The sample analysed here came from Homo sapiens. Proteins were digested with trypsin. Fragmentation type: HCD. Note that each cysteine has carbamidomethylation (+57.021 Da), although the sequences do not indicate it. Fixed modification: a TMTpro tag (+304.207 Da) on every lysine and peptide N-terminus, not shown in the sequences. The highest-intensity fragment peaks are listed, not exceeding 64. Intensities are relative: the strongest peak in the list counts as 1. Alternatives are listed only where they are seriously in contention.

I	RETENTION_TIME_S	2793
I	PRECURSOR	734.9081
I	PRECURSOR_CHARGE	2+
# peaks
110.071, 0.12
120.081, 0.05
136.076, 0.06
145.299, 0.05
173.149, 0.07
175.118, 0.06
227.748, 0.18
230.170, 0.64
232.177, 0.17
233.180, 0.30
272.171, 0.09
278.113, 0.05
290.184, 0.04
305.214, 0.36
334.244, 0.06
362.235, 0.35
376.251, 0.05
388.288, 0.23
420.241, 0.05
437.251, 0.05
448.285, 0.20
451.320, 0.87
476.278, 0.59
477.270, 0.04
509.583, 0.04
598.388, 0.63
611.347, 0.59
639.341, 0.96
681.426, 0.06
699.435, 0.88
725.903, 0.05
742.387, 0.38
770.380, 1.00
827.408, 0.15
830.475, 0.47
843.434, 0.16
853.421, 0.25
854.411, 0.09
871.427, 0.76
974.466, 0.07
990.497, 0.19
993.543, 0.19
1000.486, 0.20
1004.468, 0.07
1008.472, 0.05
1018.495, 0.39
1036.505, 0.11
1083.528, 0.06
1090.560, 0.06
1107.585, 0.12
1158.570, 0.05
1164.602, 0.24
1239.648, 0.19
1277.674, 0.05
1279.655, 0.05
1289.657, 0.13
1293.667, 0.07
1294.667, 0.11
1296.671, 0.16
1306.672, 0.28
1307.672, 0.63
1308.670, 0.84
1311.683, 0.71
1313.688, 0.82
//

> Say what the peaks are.
y1	451.320
y2	598.388
y3	699.435
y4	830.475
y5	993.543
y6	1107.585
b1	362.235
b2	476.278
b3	639.341
b4	770.380
b5	871.427
b6	1018.495
y3-H2O	681.426
y6-NH3	1090.560
b5-H2O	853.421
b6-H2O	1000.486
a1	334.244
a2	448.285
a3	611.347
a4	742.387
a5	843.434
a6	990.497
p-H2O^2	725.903
internal NY	278.113
Imm-F	120.081
Imm-Y	136.076
cleaved tag	305.214

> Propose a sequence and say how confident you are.
GNYMTFK
Probability correct: 99%

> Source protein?
ATP-binding cassette sub-family F member 1 (ABCF1, Q8NE71), residues 531 to 537.

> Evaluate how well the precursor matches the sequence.
Against the calculated m/z of 734.9093, the error is -1.7 ppm.

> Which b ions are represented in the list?
b1, b2, b3, b4, b5 and b6.

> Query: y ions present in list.
y1, y2, y3, y4, y5 and y6.